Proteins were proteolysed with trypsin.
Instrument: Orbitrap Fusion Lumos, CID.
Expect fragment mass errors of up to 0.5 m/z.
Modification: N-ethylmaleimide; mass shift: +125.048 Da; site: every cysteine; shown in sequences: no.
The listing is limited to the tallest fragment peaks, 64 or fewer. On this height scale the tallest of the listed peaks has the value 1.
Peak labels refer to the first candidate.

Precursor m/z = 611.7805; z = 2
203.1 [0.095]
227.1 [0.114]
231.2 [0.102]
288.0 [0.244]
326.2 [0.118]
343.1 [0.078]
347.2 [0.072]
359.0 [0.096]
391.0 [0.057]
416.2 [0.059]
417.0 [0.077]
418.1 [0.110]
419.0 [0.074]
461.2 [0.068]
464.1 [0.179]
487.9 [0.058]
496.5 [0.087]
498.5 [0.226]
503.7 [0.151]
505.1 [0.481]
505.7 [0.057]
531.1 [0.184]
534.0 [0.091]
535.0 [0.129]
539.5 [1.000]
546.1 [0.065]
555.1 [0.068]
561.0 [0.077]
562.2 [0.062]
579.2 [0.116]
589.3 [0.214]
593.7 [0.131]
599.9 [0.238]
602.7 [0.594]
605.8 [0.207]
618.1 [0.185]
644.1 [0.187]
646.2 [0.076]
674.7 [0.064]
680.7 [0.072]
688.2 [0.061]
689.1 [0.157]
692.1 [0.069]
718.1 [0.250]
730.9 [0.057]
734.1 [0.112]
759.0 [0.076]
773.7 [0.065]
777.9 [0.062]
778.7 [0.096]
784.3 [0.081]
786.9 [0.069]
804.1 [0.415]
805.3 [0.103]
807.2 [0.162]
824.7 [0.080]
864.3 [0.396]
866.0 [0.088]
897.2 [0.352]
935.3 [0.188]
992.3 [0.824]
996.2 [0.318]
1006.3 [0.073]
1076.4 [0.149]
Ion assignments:
ion	m/z
a2	203.1
b2	231.2
b3	288.0
y3	347.2
a4	391.0
y4	418.1
y10²⁺	496.5
y5	505.1
b5	534.0
y11²⁺	546.1
prec-H2O²⁺	602.7
y6	618.1
y7	689.1
b7	718.1
y8	804.1
y9	935.3
y10	992.3
Top hit: MVGMDALSAGDR
Chance of being right: 99%
Monoisotopic mass: 1221.5482 Da; Precursor error: -1.4 ppm; Cleavages seen: 9 of 11; Order taken from the database: G10-R12